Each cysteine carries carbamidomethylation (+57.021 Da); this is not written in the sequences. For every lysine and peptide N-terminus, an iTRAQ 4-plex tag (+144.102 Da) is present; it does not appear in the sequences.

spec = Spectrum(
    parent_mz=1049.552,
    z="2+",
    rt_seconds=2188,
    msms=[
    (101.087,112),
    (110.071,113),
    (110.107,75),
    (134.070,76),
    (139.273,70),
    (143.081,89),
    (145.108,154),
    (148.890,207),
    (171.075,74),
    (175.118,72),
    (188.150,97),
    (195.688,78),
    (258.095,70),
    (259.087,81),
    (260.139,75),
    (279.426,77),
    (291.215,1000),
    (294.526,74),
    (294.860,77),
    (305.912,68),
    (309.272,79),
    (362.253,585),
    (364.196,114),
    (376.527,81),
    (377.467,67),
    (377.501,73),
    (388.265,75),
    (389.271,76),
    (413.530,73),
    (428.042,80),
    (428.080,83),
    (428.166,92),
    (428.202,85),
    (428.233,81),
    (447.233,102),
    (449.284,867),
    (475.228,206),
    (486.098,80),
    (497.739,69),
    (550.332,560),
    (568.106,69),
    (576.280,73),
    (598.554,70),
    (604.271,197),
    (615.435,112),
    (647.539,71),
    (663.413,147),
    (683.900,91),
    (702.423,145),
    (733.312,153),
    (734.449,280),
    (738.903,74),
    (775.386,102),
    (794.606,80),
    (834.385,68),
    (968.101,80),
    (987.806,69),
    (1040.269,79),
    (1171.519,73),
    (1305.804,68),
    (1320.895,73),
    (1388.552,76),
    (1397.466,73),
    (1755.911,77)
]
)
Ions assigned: {"291.215": "y1", "362.253": "y2", "449.284": "y3", "550.332": "y4", "663.413": "y5", "734.449": "y6", "260.139": "b1", "475.228": "b3", "604.271": "b4", "733.312": "b5", "447.233": "a3", "145.108": "intact tag"}
Best hit: DSQEEEKTEALTSAK
Estimated probability: 0.99
Other contenders: none
Formula: C79[13C]9H148N21[15N]3O34; Bond coverage: 10 of 14; Neutral mass: 2097.089 Da

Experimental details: Sample organism: Homo sapiens. Conditions of this sample: material: brain vessel tissue; groups in itraq mix: control and three intracranial aneurysm subgroups (pooled). Proteolytic enzyme: trypsin. Spectra were acquired by HCD fragmentation; the instrument was LTQ Orbitrap.